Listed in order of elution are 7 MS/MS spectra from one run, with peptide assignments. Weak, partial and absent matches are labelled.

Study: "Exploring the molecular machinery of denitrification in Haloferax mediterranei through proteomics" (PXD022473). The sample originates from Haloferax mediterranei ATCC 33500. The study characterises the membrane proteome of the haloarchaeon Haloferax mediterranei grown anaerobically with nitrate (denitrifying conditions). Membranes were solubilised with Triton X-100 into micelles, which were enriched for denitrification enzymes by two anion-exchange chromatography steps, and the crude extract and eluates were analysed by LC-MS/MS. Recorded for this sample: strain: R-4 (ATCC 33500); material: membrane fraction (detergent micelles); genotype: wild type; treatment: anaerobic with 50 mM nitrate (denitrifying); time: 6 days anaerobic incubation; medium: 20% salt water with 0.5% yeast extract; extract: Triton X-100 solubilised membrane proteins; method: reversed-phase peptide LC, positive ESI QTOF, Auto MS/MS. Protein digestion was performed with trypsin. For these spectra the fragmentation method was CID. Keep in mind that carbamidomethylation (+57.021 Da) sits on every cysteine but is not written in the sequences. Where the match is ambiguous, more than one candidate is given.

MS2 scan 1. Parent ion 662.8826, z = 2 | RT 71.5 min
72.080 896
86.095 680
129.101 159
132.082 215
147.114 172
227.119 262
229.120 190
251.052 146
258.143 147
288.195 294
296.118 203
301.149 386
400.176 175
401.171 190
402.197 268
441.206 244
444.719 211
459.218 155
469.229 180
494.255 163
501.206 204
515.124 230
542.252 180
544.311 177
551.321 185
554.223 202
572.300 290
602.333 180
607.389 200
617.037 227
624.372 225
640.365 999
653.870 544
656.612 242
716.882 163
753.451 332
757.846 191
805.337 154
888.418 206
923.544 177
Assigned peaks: 72.080: V immonium | 86.095: L/I immonium | 129.101: y1-H2O | 147.114: y1 | 258.143: int. VGT | 301.149: b3 | 402.197: b4 | 441.206: b5-H2O | 459.218: b5 | 544.311: a6 | 572.300: b6 | 640.365: y6 | 653.870: parent-H2O^2+ | 753.451: y7 | 923.544: y9
Putative peptide: [Carbamyl]-TVGTGILPPEVAK
Confidence: 90%
Competing matches: none found
Precursor mass error: +8.2 ppm
Bonds covered: 6 of 12
Source protein: NADH dehydrogenase, subunit CD (Ubiquinone) (nuoCD, I3R386)
Residues: 385-397
Protein's organism: Haloferax mediterranei
Measured neutral mass: 1323.751 Da

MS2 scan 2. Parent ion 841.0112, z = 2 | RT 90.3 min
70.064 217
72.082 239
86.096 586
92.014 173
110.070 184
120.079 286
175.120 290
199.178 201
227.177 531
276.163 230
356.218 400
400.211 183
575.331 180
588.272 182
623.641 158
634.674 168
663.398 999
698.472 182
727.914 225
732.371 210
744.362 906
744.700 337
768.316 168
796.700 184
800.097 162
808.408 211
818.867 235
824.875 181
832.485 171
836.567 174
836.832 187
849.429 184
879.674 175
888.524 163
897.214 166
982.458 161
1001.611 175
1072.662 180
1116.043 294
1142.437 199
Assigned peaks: 70.064: P immonium | 72.082: V immonium | 86.096: L/I immonium | 175.120: y1 | 199.178: a2 | 227.177: b2 | 276.163: y2 | 356.218: b3 | 575.331: y4 | 663.398: y12^2+ | 727.914: y13^2+ | 832.485: parent-NH3^2+ | 888.524: y7 | 1001.611: y8 | 1072.662: y9
Putative peptide: ILEPVGALSIIQK[Carbamyl]TR
Confidence: 85%
Competing matches: anything else - 15%
Precursor mass error: +8.6 ppm
Bonds covered: 8 of 14
Source protein: Hydantoinase B/oxoprolinase family protein (hyuB, I3R9W5)
Residues: 457-471
Protein's organism: Haloferax mediterranei
Measured neutral mass: 1680.008 Da

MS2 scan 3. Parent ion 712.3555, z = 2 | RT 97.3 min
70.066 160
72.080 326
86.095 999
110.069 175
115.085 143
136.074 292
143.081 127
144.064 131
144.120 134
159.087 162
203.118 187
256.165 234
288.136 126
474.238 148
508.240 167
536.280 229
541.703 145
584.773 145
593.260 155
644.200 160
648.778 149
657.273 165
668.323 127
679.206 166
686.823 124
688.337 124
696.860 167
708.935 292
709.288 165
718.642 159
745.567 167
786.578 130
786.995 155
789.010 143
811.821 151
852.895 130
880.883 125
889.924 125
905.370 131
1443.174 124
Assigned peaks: no ion series assigned
Putative peptide: not identified
Measured neutral mass: 1422.696 Da

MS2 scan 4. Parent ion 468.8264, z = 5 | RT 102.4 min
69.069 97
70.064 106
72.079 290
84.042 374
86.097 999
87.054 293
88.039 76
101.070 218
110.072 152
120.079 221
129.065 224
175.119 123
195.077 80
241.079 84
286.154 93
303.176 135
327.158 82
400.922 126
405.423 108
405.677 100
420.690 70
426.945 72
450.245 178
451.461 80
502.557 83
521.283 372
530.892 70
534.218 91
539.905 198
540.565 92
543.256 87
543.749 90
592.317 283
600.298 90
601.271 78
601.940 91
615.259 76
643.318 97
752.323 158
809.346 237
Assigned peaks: 72.079: V immonium | 86.097: L/I immonium | 87.054: N immonium | 101.070: Q immonium | 110.072: H immonium | 120.079: F immonium | 175.119: y1 | 241.079: b2-H2O | 286.154: y2-NH3 | 303.176: y2 | 405.677: b7-H2O^2+ | 450.245: y3 | 521.283: y4 | 543.256: y9^2+ | 592.317: y5 | 643.318: y11^2+ | 752.323: b13-H2O^2+ | 809.346: b14-H2O^2+
Putative peptide: EEFHGVEVQSLLDNIAAFQR and a calcium ion in place of two protons (+37.947 Da), position not fixed by the fragments
Confidence: 40%
Competing matches: anything else - 60%
Measured neutral mass: 2339.096 Da

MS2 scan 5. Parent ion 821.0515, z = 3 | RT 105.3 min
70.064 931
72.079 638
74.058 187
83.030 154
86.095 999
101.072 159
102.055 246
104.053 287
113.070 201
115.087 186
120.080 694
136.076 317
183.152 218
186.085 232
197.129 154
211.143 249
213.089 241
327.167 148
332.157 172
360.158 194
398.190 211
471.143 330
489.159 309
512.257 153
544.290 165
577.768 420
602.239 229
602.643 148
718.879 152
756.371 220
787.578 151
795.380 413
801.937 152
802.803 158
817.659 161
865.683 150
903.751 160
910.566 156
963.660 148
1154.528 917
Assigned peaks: 70.064: P immonium | 74.058: T immonium | 86.095: L/I immonium | 101.072: Q immonium | 104.053: M immonium | 120.080: F immonium | 136.076: Y immonium | 186.085: int. GQ | 211.143: int. PL | 213.089: int. PD | 360.158: int. FPD | 398.190: y6^2+ | 471.143: b5-H2O | 489.159: b5 | 577.768: y9^2+ | 602.239: b6 | 756.371: y12^2+ | 795.380: y6 | 1154.528: y9
Putative peptide: [Carbamyl]-GTDGDLYGQPLFPDFPTMQYR
Confidence: 30%
Competing matches: anything else - 70%
Measured neutral mass: 2460.133 Da

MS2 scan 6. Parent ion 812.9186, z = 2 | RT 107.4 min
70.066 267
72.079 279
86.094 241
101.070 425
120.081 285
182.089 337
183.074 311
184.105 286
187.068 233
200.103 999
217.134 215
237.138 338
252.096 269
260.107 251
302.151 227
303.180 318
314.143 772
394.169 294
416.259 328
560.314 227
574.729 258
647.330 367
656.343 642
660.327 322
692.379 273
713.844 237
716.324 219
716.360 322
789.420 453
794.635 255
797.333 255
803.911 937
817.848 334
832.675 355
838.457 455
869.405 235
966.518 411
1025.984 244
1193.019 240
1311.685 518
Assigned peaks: 70.066: P immonium | 86.094: L/I immonium | 101.070: a1 | 120.081: F immonium | 183.074: b2-NH3 | 200.103: b2 | 303.180: y2 | 314.143: b3 | 394.169: b4-NH3 | 416.259: y3 | 647.330: y10-H2O^2+ | 656.343: y10^2+ | 803.911: parent-H2O^2+ | 838.457: y6 | 966.518: y7 | 1311.685: y10
Putative peptide: QANPFTQFFQLQR
Confidence: 99%
Competing matches: none found
Precursor mass error: +4.2 ppm
Bonds covered: 6 of 12
Source protein: PHA granule-associated protein PhaP (phaP, I3R9Z2)
Residues: 4-16
Protein's organism: Haloferax mediterranei
Measured neutral mass: 1623.823 Da

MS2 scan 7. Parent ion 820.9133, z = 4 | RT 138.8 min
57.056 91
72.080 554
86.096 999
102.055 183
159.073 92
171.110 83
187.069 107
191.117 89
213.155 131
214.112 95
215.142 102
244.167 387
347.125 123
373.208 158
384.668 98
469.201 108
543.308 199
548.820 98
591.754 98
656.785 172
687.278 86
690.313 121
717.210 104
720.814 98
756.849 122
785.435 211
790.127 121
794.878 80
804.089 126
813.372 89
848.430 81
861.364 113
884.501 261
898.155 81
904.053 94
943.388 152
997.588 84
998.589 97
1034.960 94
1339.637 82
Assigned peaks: 72.080: V immonium | 86.096: L/I immonium | 102.055: E immonium | 187.069: int. EG | 244.167: y2 | 373.208: y3 | 543.308: y5 | 720.814: b13^2+ | 785.435: y7 | 884.501: y8 | 997.588: y9 | 998.589: y9 M+1 | 1034.960: b19^2+
Putative peptide: VTEDSHVLDEGEEVSEELANVLVELGIEPK with an M+2 precursor
Confidence: 85%
Competing matches: VTEDSHVLDEGEEVSEELAN[Deamidated]VLVELGIEPK with an M+1 precursor - 5%
Either deamidation, or the instrument picked a heavier isotope.
Bonds covered: 8 of 29
Source protein: Large ribosomal subunit protein uL10 (rplJ, I3R884)
Residues: 158-187
Protein's organism: Haloferax mediterranei
Measured neutral mass: 3279.624 Da (M+2 peak)